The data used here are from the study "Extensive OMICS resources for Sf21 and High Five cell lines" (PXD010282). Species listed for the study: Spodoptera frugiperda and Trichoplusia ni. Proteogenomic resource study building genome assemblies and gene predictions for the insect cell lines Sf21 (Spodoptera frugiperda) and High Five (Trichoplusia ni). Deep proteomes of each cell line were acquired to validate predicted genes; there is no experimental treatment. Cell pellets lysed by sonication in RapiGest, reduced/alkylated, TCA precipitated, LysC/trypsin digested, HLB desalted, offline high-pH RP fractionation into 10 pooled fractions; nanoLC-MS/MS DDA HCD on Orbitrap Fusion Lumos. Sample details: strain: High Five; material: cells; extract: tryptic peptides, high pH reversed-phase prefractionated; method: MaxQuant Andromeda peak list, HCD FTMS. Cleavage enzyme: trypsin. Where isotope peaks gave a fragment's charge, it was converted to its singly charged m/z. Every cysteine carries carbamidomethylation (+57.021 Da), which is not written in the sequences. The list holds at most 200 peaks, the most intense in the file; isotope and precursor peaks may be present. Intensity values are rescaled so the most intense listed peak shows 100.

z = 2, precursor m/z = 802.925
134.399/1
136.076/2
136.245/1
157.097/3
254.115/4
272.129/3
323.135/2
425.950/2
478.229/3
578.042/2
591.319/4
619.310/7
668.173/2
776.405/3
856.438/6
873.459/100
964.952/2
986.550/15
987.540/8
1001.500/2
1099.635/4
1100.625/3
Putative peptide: SPSSFLLPPQYNVR
Confidence: 90%
Alternative assignments: -
Formula: C74H113N19O21; Share of listed intensity explained: 83%; Bond coverage: 5 of 13; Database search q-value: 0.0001; Protein match: Mannosyltransferase (LOC113492969, A0A7E5VE14); Species: Trichoplusia ni; Neutral mass: 1603.835 Da
Peak annotations:
* 873.459 = y7
* 986.550 = y8
* 619.310 = b6
* 856.438 = y7-17
* 1099.635 = y9
* 254.115 = b3-18
* 591.319 = a6
* 157.097 = a2
* 272.129 = b3
* 776.405 = y6
* 136.076 = Y immonium